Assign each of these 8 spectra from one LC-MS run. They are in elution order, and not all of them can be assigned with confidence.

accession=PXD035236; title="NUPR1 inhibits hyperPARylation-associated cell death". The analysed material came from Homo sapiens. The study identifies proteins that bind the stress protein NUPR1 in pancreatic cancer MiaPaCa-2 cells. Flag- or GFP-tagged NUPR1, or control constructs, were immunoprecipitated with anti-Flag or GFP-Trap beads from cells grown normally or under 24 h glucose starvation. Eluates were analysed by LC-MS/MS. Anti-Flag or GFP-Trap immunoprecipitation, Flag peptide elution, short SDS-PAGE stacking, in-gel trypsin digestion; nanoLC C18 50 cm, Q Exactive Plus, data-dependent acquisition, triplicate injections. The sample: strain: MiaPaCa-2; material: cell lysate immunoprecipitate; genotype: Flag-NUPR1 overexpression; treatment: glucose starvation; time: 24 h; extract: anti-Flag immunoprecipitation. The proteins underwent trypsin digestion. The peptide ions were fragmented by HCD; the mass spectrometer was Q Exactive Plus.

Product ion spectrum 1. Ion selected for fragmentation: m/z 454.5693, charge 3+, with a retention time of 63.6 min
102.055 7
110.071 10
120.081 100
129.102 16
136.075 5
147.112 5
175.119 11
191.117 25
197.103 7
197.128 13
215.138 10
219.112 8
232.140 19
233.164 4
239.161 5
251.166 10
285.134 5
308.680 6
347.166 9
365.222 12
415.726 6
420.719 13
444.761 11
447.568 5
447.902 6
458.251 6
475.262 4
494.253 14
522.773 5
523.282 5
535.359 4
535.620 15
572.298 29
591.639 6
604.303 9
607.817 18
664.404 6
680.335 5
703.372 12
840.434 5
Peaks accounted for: 175.119 is y1 +R, 232.140 is y2 +G, 347.166 is y3 +N(+0.98), 475.262 is y4 +K, 604.303 is y5 +E, 703.372 is y6 +V, 840.434 is y7 +H, 420.719 is y7^2+, 494.253 is y8^2+ +F, 572.298 is y10^2+ +GV, 607.817 is y11^2+ +A, 219.112 is b2 +FA, 191.117 is a2, 285.134 is internal FH, 102.055 is imm. E, 110.071 is imm. H, 120.081 is imm. F
Proposed sequence: FAGVFHVEKN(+0.98)GR
Estimated confidence: 0.99
Lower-ranked matches: none

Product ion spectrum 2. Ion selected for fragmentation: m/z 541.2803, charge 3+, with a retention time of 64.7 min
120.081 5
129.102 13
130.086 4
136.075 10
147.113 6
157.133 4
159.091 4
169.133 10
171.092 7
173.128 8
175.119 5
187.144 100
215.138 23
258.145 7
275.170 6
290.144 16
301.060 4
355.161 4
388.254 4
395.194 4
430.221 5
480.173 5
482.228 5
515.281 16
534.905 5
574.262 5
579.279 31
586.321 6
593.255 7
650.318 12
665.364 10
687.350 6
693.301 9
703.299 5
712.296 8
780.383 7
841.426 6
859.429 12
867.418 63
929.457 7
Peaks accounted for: 147.113 is y1 +K, 395.194 is y3 +TM(+15.99), 482.228 is y4 +S, 579.279 is y5 +P, 290.144 is y5^2+, 650.318 is y6 +A, 574.262 is b4, 687.350 is b5 +I, 859.429 is b7 +TA, 430.221 is b7^2+, 129.102 is y1-H2O, 130.086 is y1-NH3, 515.281 is y5-CH4SO, 258.145 is y5-CH4SO^2+, 586.321 is y6-CH4SO, 841.426 is b7-H2O
Proposed sequence: MQK(+57.02)EITALAPSTM(+15.99)K
Estimated confidence: 0.25
Lower-ranked matches: (+57.02)-MQKEITALAPSTM(+15.99)K [0.20]; MQKE(+57.02)ITALAPSTM(+15.99)K [0.15]; M(+57.02)QKEITALAPSTM(+15.99)K [0.10]

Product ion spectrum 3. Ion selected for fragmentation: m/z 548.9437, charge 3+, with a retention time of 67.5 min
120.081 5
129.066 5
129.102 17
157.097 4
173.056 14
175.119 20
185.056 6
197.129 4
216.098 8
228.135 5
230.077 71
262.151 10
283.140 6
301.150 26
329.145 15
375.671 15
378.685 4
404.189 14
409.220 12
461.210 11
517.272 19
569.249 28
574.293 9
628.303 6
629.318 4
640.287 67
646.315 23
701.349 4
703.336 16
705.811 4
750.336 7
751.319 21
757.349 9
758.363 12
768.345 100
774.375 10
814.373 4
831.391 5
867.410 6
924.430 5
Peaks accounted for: 175.119 is y1 +R, 404.189 is y3 +ND, 517.272 is y4 +L, 646.315 is y5 +E, 774.375 is y6 +Q, 216.098 is b2 +TN, 758.363 is b6, 628.303 is y5-H2O, 757.349 is y6-NH3, 378.685 is y6-H2O^2+
Proposed sequence: TNEK(+57.02)VELQELNDR
Estimated confidence: 0.45
Lower-ranked matches: TNE(+57.02)KVELQELNDR [0.25]; TNEKVE(+57.02)LQELNDR [0.05]

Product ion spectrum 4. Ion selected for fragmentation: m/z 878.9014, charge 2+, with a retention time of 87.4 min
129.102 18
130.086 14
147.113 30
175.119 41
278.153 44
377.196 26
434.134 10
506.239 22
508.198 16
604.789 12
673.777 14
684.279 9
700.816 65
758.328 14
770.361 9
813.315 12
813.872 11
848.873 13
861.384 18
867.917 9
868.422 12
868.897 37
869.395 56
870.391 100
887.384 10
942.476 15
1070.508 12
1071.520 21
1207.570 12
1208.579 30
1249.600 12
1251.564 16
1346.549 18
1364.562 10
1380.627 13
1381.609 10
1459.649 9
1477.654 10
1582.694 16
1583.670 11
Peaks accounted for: 175.119 is y1 +R, 377.196 is y3 +MA, 506.239 is y4 +E, 1249.600 is y10, 758.328 is y12^2+ +D(+21.98)E, 508.198 is b4, 1251.564 is b10, 1582.694 is b13 +EMA, 870.391 is parent-NH3^2+
Proposed sequence: LQDEIQNMKEEMAR with a sodium ion in place of a proton (+21.982 Da) (unlocalised)
Estimated confidence: 0.40
Lower-ranked matches: none

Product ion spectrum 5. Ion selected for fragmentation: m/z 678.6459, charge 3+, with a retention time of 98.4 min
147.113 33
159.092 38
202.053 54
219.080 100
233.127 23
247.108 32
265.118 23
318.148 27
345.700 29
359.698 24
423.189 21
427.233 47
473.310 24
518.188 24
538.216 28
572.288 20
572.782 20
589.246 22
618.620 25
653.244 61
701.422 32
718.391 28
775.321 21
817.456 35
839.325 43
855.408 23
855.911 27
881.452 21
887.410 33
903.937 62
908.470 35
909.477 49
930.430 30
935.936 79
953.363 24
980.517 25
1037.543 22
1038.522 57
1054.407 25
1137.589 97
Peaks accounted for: 147.113 is y1 +K, 423.189 is y3 +M(+15.99)E, 538.216 is y4 +D, 653.244 is y5 +D, 839.325 is y6 +W, 953.363 is y7 +N, 1054.407 is y8 +T, 887.410 is y14^2+, 935.936 is y15^2+ +P, 980.517 is b8, 589.246 is y5-CH4SO, 775.321 is y6-CH4SO, 855.408 is y14-CH4SO^2+, 903.937 is y15-CH4SO^2+, 233.127 is a2, 159.092 is imm. W, 855.911 is y14-CH4SO^2+ 13C
Proposed sequence: YPIEH(+57.02)GIITNWDDM(+15.99)EK
Estimated confidence: 0.40
Lower-ranked matches: YPIE(+57.02)HGIITNWDDM(+15.99)EK [0.25]; (+57.02)-YPIEHGIITNWDDM(+15.99)EK [0.05]

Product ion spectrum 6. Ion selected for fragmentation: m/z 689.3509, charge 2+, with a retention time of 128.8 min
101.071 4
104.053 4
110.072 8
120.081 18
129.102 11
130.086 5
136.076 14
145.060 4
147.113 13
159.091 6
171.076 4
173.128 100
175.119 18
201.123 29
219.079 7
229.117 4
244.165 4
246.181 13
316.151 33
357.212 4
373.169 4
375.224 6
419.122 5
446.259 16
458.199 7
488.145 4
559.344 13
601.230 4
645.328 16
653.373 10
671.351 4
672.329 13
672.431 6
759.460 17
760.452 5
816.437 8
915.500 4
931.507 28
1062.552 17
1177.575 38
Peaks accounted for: 147.113 is y1 +K, 246.181 is y2 +V, 375.224 is y3 +E, 446.259 is y4 +A, 559.344 is y5 +I, 672.431 is y6 +I, 759.460 is y7 +S, 931.507 is y8 +D(+57.02), 1062.552 is y9 +M, 1177.575 is y10 +D, 201.123 is b2 +SL, 316.151 is b3 +D, 129.102 is y1-H2O, 130.086 is y1-NH3, 357.212 is y3-H2O, 601.230 is b5-H2O, 173.128 is a2, 229.117 is internal LD, 373.169 is internal D(+57.02)SI, 419.122 is internal DMD(+57.02), 104.053 is imm. M
Proposed sequence: SLDMD(+57.02)SIIAEVK
Estimated confidence: 0.75
Lower-ranked matches: none

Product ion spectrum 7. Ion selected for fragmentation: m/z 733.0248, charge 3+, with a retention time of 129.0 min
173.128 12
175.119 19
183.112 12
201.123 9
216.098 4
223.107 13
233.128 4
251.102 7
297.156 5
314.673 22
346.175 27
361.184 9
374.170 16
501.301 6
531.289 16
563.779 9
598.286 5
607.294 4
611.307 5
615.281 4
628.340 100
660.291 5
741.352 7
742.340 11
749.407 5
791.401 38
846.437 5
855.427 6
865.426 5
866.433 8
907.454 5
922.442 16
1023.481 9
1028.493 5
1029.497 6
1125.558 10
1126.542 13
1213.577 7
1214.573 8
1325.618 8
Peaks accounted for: 175.119 is y1 +R, 361.184 is y3 +AD, 531.289 is y5 +GI, 628.340 is y6 +P, 314.673 is y6^2+, 791.401 is y7 +Y, 922.442 is y8 +M, 1023.481 is y9 +T, 1325.618 is y13, 374.170 is b3 +D(-18.01)LY, 660.291 is b6 +ANT, 611.307 is y6-NH3, 741.352 is b7-H2O, 742.340 is b7-NH3, 855.427 is b8-NH3, 183.112 is a2, 346.175 is a3, 173.128 is internal TV-CO, 201.123 is internal TV, 216.098 is internal NT
Proposed sequence: D(-18.01)LYANTVLSGGTTMYPGIADR
Estimated confidence: 0.80
Lower-ranked matches: none

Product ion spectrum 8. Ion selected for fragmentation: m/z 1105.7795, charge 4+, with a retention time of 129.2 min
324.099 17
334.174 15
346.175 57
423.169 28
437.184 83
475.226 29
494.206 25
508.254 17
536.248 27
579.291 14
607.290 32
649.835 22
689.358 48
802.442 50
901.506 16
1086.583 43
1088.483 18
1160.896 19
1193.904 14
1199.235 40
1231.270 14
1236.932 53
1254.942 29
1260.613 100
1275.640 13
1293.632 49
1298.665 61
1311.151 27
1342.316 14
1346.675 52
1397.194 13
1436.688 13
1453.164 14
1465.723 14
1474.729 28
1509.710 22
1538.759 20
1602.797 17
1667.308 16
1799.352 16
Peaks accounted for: 475.226 is y4, 689.358 is y6 +TI, 802.442 is y7 +I, 901.506 is y8 +V, 1086.583 is y10 +GQ, 1298.665 is y12 +PD, 649.835 is y12^2+, 437.184 is b3 +LC(+57.02)Y, 536.248 is b4 +V, 607.290 is b5 +A, 508.254 is a4, 579.291 is a5, 334.174 is internal YVA, 423.169 is internal C(+57.02)YV, 494.206 is internal C(+57.02)YVA
Proposed sequence: LC(+57.02)YVALDFEQ(+0.98)EM(+15.99)VRAAASSSPERSYELPDGQVITIGNER via the M+2 peak
Estimated confidence: 0.35
Lower-ranked matches: LC(+57.02)YVALDFEQEM(+15.99)VRAAASSSPERSYELPDGQVITIGNER via the M+3 peak [0.25]